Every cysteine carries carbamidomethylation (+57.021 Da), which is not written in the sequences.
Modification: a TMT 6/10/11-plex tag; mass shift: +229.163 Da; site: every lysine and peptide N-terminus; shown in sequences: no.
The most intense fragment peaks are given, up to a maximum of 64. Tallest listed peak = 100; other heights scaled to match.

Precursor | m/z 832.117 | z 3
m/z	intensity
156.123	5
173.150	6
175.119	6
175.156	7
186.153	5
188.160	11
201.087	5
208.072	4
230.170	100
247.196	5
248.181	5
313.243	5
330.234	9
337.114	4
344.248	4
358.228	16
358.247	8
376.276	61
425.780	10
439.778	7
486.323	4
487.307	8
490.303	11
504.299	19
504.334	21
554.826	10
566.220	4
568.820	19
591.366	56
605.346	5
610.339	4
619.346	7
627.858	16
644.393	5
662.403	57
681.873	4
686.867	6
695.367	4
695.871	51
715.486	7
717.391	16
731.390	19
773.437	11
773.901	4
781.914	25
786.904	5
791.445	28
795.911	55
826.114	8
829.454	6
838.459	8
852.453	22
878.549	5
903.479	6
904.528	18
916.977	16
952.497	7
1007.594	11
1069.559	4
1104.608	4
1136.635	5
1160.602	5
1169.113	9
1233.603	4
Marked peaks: 201.087 int(AE); 230.170 cleaved tag; 330.234 a1; 358.228 b1; 358.247 b2++; 376.276 y1; 439.778 b3++; 486.323 y2-H2O; 487.307 y2-NH3; 504.299 b4++; 504.334 y2; 568.820 b5++; 591.366 y3; 610.339 b6-H2O++; 619.346 b6++; 644.393 y4-H2O; 662.403 y4; 686.867 b7-H2O++; 695.871 b7++; 715.486 b2; 731.390 b8++; 773.437 y5-H2O; 786.904 b9-H2O++; 791.445 y5; 795.911 b9++; 826.114 p-H2O+++; 852.453 b10++; 878.549 b3; 904.528 y6; 916.977 b11++; 952.497 b12++; 1007.594 b4; 1104.608 y8; 1136.635 b5
Peptide: QKYEETH[Oxidation]AELEASQK 90%
Mods: oxidation on H7 | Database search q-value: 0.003 | Measured neutral mass: 2493.329 Da

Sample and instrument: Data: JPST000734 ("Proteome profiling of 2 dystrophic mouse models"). Taxonomy: Mus musculus. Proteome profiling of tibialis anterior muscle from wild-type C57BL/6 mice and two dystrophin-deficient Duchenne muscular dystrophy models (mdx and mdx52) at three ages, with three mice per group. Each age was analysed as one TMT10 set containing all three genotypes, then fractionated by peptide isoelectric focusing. Protease used: trypsin. The instrument in this experiment was Q Exactive; ions were fragmented by HCD.